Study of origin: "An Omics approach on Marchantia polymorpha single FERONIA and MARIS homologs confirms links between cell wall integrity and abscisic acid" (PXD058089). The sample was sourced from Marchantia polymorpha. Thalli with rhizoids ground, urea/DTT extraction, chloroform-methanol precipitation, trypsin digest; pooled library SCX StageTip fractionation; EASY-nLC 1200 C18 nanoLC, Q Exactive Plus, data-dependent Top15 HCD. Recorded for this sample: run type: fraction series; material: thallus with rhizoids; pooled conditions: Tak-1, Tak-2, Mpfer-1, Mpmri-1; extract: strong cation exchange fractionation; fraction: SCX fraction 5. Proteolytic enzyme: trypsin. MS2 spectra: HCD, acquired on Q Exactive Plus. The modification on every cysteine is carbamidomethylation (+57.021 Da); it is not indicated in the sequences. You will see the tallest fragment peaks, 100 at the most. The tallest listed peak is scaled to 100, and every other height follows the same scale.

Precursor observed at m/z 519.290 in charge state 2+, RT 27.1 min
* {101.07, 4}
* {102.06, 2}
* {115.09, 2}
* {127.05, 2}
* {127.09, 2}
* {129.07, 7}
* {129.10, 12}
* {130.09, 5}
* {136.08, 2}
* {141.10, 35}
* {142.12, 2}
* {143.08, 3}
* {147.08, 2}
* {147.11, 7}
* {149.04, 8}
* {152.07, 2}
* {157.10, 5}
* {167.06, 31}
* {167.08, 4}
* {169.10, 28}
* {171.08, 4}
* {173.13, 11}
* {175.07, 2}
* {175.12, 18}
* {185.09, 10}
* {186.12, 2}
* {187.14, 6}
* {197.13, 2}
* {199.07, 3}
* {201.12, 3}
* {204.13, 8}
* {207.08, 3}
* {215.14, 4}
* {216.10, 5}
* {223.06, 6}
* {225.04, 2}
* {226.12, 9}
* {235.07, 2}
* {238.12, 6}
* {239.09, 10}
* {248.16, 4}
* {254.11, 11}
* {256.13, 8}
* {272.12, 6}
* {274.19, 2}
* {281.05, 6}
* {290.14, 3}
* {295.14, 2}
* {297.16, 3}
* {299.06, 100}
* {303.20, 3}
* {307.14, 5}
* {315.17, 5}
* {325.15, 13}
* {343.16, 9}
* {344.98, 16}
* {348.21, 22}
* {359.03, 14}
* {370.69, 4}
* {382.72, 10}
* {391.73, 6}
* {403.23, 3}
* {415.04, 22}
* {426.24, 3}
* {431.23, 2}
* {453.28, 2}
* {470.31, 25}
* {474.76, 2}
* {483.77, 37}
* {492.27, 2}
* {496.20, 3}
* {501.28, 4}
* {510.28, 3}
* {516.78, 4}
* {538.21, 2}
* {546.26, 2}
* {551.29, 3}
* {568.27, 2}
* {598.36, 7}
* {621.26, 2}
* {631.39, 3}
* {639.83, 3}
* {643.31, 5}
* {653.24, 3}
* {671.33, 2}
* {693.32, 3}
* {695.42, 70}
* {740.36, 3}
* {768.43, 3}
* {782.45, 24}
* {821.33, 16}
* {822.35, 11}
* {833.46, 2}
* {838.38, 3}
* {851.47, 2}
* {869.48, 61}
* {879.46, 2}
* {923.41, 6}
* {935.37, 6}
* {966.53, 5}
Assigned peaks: immonium Q (101.07); a2 (141.10); int(SS-CO) (147.08); int(PS-CO) (157.10); int(PS-H2O) (167.08); b2 (169.10); int(SS) (175.07); y1 (175.12); int(PS) (185.09); int(PV) (197.13); int(PQ) (226.12); b3-H2O (238.12); int(PSS-H2O) (254.11); b3 (256.13); int(PSS) (272.12); y2 (274.19); a4 (315.17); b4-H2O (325.15); b4 (343.16); y6^2+ (348.21); y7-H2O^2+ (382.72); y7^2+ (391.73); y8-H2O^2+ (426.24); y4-NH3 (453.28); y4 (470.31); y9-H2O^2+ (474.76); y9^2+ (483.77); parent-H2O^2+ (510.28); b6 (568.27); y5 (598.36); y6 (695.42); y7 (782.45); y8-H2O (851.47); y8 (869.48); y9 (966.53)
Sequence: APSSPQPVVR
P(correct): 99%
Alternatives: n/a
PTMs: none
Backbone bonds with an ion: 8 of 9
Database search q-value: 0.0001
From protein: Uncharacterized protein (AXG93_2381s1380, A0A176VQ56)
Protein's organism: Marchantia polymorpha
Precursor neutral mass: 1036.565 Da